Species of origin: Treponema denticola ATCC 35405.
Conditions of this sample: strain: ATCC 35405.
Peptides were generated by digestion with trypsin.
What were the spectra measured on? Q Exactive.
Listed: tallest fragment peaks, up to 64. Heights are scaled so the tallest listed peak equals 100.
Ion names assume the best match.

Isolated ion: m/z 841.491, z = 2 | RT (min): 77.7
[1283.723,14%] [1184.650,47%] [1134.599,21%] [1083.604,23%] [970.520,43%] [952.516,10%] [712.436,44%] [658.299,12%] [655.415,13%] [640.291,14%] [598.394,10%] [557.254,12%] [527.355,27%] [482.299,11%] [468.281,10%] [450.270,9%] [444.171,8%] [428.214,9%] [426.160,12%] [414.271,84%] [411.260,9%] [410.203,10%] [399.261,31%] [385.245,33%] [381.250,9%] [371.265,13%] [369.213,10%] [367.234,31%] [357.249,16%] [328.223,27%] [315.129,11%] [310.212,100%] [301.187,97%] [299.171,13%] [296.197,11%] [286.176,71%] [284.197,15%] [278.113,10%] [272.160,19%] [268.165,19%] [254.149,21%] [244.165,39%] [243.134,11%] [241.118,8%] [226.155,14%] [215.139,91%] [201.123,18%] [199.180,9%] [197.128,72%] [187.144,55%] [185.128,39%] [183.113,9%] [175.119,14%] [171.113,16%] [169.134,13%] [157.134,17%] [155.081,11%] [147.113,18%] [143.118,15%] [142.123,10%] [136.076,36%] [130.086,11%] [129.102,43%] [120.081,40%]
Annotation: y1-H2O at 129.102, y1-NH3 at 130.086, internal AV-CO at 143.118, y1 at 147.113, internal GP at 155.081, internal LA-CO at 157.134, internal AV at 171.113, internal VT-H2O at 183.113, internal LA at 185.128, a2 at 187.144, b2-H2O at 197.128, internal VT at 201.123, b2 at 215.139, y2-H2O at 226.155, internal LE at 243.134, y2 at 244.165, internal AVT-H2O at 254.149, internal LGP at 268.165, internal AVT at 272.160, internal LAV at 284.197, internal TLA at 286.176, internal GGAI at 299.171, y3 at 301.187, b3-H2O at 310.212, internal EGGA at 315.129, b3 at 328.223, a4 at 371.265, b4-H2O at 381.250, internal TLAV at 385.245, b4 at 399.261, y4 at 414.271, y5 at 527.355, y6 at 598.394, y7 at 655.415, y8 at 712.436, y10-H2O at 952.516, y10 at 970.520, y11 at 1083.604, y12 at 1184.650, y13 at 1283.723
Top candidate: ITLAVTLEEGGAILGPK
Assignment confidence: 99%
PTMs: none | Elemental formula: C76H132N18O24 | Monoisotopic mass: 1680.9662 Da | From protein: Sulfatase-modifying factor enzyme-like domain-containing protein (TDE_2714, Q73J62) | Organism: Treponema denticola | Precursor neutral mass: 1680.967 Da